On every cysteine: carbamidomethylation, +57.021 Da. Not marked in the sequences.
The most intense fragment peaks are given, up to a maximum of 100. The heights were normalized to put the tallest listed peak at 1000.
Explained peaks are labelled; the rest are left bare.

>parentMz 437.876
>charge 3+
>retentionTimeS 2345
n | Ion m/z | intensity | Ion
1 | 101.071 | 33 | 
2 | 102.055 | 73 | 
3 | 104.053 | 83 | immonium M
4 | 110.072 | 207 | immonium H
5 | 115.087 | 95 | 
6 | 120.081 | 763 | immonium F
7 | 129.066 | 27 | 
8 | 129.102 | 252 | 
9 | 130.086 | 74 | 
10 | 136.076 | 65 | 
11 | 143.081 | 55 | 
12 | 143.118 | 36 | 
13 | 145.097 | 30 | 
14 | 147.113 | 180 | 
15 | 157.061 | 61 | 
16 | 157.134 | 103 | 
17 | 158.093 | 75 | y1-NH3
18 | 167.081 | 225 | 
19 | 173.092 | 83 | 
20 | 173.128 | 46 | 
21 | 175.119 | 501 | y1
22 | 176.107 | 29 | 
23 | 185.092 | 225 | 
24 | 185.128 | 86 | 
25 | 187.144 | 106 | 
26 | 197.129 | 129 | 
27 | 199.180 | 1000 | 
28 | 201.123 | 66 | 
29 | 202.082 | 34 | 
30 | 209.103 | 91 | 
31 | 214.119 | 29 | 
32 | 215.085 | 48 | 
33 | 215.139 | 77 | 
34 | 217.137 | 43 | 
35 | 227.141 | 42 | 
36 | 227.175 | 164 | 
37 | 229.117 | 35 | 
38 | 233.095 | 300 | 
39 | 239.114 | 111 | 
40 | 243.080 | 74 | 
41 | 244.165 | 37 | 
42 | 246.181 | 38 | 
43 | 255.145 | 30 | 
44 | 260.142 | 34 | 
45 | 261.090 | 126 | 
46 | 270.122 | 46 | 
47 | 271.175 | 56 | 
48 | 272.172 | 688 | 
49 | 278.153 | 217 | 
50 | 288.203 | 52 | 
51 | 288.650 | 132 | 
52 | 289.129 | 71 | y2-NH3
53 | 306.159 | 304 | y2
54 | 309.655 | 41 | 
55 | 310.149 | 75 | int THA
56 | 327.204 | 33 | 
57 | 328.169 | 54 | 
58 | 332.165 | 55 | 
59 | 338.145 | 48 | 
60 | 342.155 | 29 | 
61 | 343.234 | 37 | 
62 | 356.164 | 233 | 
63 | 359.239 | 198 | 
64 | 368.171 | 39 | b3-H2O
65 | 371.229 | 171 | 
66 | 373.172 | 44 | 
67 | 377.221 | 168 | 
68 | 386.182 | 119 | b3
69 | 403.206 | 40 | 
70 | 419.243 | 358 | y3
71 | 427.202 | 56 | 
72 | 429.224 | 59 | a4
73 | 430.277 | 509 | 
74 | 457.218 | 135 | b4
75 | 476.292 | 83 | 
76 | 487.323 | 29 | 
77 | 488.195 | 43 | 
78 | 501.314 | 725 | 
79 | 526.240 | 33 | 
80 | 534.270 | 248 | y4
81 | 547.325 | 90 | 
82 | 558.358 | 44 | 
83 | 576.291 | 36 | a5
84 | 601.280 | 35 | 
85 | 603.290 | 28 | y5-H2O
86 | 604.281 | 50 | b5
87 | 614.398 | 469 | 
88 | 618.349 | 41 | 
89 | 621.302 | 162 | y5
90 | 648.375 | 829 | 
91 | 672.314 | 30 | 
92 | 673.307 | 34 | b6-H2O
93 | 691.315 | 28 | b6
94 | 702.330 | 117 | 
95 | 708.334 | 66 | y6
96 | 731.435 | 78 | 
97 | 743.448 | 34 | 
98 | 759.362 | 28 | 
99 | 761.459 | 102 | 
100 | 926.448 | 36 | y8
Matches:
1) FTHAFSSDLMR (confidence 99%)
Modifications: none; Formula: C58H86N16O17S; Calculated monoisotopic mass: 1310.6078 Da; Share of listed intensity explained: 26%; Bond coverage: 8 of 10; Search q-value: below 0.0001; Organism: Homo sapiens; Order not shown by the fragments: F1-H3
Probably co-isolated: LITAVVMK [z=2] - y1 147.113, b2 227.175, y2 278.153, y3 377.221, y4 476.292, y5 547.325, y6 648.375, y7 761.459

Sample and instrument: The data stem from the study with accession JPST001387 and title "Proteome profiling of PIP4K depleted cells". The specimen is from Homo sapiens. Sample conditions: strain: U2OS; material: cells. The enzyme used for digestion was trypsin. Instrument: Q Exactive.